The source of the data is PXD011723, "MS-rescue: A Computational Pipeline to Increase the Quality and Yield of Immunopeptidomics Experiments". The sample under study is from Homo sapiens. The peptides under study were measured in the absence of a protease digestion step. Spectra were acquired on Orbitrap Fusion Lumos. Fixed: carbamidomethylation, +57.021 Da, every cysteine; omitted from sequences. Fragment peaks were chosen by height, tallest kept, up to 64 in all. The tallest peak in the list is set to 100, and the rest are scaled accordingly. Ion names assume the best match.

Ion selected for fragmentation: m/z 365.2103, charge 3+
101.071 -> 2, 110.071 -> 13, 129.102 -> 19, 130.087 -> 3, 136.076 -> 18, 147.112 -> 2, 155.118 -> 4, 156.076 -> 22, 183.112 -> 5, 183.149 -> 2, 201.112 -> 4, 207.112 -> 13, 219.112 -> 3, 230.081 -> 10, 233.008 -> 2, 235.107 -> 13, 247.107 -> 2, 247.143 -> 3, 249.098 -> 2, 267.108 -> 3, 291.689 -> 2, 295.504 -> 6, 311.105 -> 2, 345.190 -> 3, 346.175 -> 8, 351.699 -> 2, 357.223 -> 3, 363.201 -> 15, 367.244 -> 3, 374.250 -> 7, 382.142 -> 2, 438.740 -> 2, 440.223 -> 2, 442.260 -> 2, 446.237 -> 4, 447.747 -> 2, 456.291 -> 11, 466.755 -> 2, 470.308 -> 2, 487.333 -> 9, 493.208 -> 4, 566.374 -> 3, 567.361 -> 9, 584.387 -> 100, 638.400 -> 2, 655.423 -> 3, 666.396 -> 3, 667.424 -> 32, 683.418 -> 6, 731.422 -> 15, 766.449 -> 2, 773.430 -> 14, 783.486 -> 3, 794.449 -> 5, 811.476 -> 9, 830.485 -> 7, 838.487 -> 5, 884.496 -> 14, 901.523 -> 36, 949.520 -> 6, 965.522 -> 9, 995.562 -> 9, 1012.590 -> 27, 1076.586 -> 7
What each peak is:
129.102	y1-H2O+
130.087	y1-NH3+
136.076	imm Y
147.112	y1+
183.112	b2-NH3+
247.107	b4-NH3++
345.190	b3-H2O+
346.175	b3-NH3+
357.223	y3-NH3+
363.201	b3+
367.244	int(PLR)
374.250	y3+
382.142	int(AYM[Oxidation])
438.740	b7++
446.237	b4-CH4SO+
447.747	y7++
470.308	y4-NH3+
487.333	y4+
493.208	b4-NH3+
567.361	y5-NH3+
584.387	y5+
667.424	y6-CH4SO+
731.422	y6+
830.485	y7-CH4SO+
901.523	y8-CH4SO+
965.522	y8+
Best match: KAYM[Oxidation]PLRAK (near certain, 99%)
Modifications: oxidation on M4 | Calculated monoisotopic mass: 1092.6114 Da | Precursor mass error: -2.1 ppm | Explained intensity: 57% | Bonds covered: 8 of 8 | Protein's organism: Homo sapiens | Neutral mass: 1092.609 Da | Residues the ladder does not order: none